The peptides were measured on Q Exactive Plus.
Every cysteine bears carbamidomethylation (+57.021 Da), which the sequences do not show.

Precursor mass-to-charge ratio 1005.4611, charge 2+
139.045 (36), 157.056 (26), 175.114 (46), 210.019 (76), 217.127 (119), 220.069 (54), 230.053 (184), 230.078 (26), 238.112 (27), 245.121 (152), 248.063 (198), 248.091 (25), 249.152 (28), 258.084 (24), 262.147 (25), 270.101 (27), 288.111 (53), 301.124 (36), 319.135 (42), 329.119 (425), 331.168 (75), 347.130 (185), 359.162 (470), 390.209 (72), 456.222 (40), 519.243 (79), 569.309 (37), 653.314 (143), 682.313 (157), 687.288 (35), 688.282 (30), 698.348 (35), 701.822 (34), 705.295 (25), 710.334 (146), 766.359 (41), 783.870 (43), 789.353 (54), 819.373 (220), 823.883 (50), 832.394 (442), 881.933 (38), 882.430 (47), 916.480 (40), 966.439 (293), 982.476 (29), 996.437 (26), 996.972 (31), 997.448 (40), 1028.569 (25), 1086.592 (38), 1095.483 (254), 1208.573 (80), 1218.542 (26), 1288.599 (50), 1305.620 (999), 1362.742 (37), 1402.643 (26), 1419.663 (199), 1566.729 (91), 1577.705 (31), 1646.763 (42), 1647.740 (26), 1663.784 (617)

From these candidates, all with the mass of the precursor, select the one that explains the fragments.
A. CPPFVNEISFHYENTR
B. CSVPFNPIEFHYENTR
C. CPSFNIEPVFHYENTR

Option B. b and y ions matched: 7 for A, 16 for B and 7 for C.

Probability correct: 0.99
Assignments: 301.124 HY internal | 390.209 y(3) | 456.222 PFNP internal | 569.309 PFNPI internal | 653.314 y(10)^2 | 682.313 y(5) | 687.288 b(6)-18 | 688.282 b(6)-18 13C | 698.348 PFNPIE internal | 701.822 y(11)-17^2 | 705.295 b(6) | 710.334 y(11)^2 | 783.870 y(12)^2 | 819.373 y(6) | 823.883 y(13)-17^2 | 832.394 y(13)^2 | 881.933 y(14)^2 | 882.430 y(14)^2 13C | 966.439 y(7) | 1095.483 y(8) | 1208.573 y(9) | 1288.599 y(10)-17 | 1305.620 y(10) | 1402.643 y(11)-17 | 1419.663 y(11) | 1566.729 y(12) | 1646.763 y(13)-17 | 1647.740 y(13)-17 13C | 1663.784 y(13)